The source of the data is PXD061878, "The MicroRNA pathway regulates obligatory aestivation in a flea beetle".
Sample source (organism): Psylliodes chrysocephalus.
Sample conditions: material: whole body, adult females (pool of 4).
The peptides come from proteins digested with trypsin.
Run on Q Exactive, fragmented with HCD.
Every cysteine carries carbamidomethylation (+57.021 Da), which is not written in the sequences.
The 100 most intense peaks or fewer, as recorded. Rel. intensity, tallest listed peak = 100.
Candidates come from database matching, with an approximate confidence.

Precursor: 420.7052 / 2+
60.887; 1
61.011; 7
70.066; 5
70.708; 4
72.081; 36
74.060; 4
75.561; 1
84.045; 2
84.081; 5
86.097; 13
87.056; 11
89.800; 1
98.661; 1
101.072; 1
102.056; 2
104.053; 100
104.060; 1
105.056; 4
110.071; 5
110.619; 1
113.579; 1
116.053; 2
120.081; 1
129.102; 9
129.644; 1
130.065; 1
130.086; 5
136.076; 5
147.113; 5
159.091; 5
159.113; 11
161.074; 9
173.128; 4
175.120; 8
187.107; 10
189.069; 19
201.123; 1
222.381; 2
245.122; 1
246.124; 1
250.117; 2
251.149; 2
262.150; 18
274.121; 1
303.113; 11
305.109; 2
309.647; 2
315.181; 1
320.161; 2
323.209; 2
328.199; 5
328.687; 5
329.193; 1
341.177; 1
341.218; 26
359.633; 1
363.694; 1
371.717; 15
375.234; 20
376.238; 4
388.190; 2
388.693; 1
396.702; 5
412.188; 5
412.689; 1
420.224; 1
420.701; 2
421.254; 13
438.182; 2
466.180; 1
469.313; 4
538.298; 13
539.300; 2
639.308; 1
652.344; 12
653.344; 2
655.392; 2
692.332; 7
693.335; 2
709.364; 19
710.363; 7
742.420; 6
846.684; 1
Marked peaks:
ion	m/z
y1	175.120
y2	262.150
y3	375.234
y4	538.298
y5	652.344
y6	709.364
b2	189.069
b3	303.113
b4	466.180
y2-17	245.122
y6-17	692.332
a2	161.074
a4	438.182
precursor-17(2+)	412.188
IS-28 internal	173.128
IS internal	201.123
immonium L/I	86.097
immonium N	87.056
immonium M	104.053
immonium Y	136.076
immonium M M+1	105.056
y3 M+1	376.238
precursor-17(2+) M+1	412.689
y4 M+1	539.300
y5 M+1	653.344
y6-17 M+1	693.335
y6 M+1	710.363
Assignment: MGNYISR
ID confidence: 0.99
Elemental formula: C35H57N11O11S
Precursor error: -0.1 ppm
Intensity explained: 56%
Cleavages seen: 6 of 6
Species: Psylliodes chrysocephalus
Observed mass: 839.396 Da
Stretches of unproven order: none